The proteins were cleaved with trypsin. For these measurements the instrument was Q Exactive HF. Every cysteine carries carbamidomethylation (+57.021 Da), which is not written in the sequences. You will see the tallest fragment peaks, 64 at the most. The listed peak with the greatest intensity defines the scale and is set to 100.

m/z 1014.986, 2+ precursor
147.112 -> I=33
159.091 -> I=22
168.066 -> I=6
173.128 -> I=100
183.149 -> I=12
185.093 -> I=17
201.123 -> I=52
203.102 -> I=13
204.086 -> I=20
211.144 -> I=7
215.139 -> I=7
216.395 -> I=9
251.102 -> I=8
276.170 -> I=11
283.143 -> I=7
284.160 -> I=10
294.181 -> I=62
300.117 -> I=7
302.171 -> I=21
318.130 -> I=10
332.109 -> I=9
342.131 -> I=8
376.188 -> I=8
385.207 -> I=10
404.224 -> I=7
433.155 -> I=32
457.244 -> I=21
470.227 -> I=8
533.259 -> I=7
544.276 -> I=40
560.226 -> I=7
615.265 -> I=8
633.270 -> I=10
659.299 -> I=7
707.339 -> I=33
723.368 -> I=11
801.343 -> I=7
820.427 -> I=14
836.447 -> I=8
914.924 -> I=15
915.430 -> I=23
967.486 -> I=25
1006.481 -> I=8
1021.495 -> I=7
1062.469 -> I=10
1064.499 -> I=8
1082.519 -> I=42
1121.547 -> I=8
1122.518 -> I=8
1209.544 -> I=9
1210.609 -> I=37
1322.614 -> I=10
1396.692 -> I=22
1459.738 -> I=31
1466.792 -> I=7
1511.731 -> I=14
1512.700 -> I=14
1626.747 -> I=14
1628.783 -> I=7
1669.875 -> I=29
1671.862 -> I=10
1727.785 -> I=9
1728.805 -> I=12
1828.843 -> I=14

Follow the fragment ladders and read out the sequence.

The precursor appears at m/z 1014.986 with charge 2+; its neutral mass is 2027.957 Da.

Starting from water plus a proton (19.018), the y series reads from the C-terminus:
y1 147.112: +128.094 = K
y2 294.181: +147.069 = F
y3 457.244: +163.063 = Y
y4 544.276: +87.032 = S
y5 707.339: +163.063 = Y
y6 820.427: +113.088 = L/I
y7 967.486: +147.059 = F
y8 1082.519: +115.033 = D
y9 1210.609: +128.090 = K
y10 1396.692: +186.083 = W
y11 1511.731: +115.039 = D
y12 1626.747: +115.016 = D
y13 1727.785: +101.038 = T
y14 1828.843: +101.058 = T
Subtract the last y ion from the whole peptide (MH+): 200.12 = possibly L/I + S, or T + V (order not shown)

b ladder, read from the N-terminal end, beginning with a proton (1.007):
b2 201.123: +200.116 = possibly L/I + S, or T + V (order not shown)
b3 302.171: +101.048 = T
b(n) 633.270: +331.099 = a gap that this step does not resolve
b(n) 1062.469: +429.199 = a gap that this step does not resolve
b(n) 1209.544: +147.075 = F
b(n) 1322.614: +113.070 = L/I

Reading, N- to C-terminus: [200.116 Da]TTDDWKDFLYSYFK (unresolved stretches are given as masses). Each L may be isoleucine.

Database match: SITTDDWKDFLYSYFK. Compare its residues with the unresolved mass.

The gap of 200.116 is SI, calculated 200.116.
Calculated mass 2027.952 Da; observed 2027.957 Da.

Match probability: 99%
What each peak is: 147.112 y_1; 159.091 immonium W; 173.128 a_2; 185.093 internal TT-H2O; 201.123 b_2; 203.102 internal TT; 215.139 internal IT; 251.102 internal YS; 276.170 y_2-H2O; 284.160 b_3-H2O; 294.181 y_2; 300.117 internal TTD-H2O; 302.171 b_3; 318.130 internal TTD; 332.109 internal TDD; 376.188 internal DFL; 385.207 b_4-H2O; 433.155 internal TTDD; 457.244 y_3; 544.276 y_4; 615.265 b_6-H2O; 633.270 b_6; 707.339 y_5; 801.343 b_7-H2O; 820.427 y_6; 914.924 y_14²⁺; 915.430 y_14²⁺ iso1; 967.486 y_7; 1062.469 b_9; 1064.499 y_8-H2O; 1082.519 y_8; 1209.544 b_10; 1210.609 y_9; 1322.614 b_11; 1396.692 y_10; 1511.731 y_11; 1626.747 y_12; 1727.785 y_13; 1828.843 y_14